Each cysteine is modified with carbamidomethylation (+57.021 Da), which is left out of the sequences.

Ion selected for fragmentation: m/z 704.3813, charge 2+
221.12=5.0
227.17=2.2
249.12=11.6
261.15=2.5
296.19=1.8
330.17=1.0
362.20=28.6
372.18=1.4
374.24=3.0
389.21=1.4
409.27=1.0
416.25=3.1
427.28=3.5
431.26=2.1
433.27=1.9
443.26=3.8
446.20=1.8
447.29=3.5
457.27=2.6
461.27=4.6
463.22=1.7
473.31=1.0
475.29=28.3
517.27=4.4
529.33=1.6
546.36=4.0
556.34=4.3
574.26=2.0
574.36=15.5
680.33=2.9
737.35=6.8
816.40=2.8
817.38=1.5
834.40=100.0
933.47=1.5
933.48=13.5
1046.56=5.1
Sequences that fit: {"TFILVPGYGAQGGK": "almost certain"}
PTMs: none; Formula: C66H102N16O18; Calculated monoisotopic mass: 1406.7558 Da; Intensity explained: 86%; Backbone bonds with an ion: 9 of 13; Residues the ladder does not order: T1-F2, G9-A10, G12-K14
Peaks accounted for: 834.40 -> y(9); 362.20 -> b(3); 475.29 -> b(4); 574.36 -> b(5); 933.48 -> y(10); 249.12 -> b(2); 737.35 -> y(8); 1046.56 -> y(11); 221.12 -> a(2); 517.27 -> y(6); 556.34 -> b(5)-H2O; 546.36 -> a(5); 447.29 -> a(4); 680.33 -> y(7); 457.27 -> b(4)-H2O; 261.15 -> y(3); 817.38 -> y(9)-NH3; 372.18 -> y(4)-NH3; 389.21 -> y(4); 473.31 -> internal FILV

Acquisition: The peptides result from digestion with trypsin.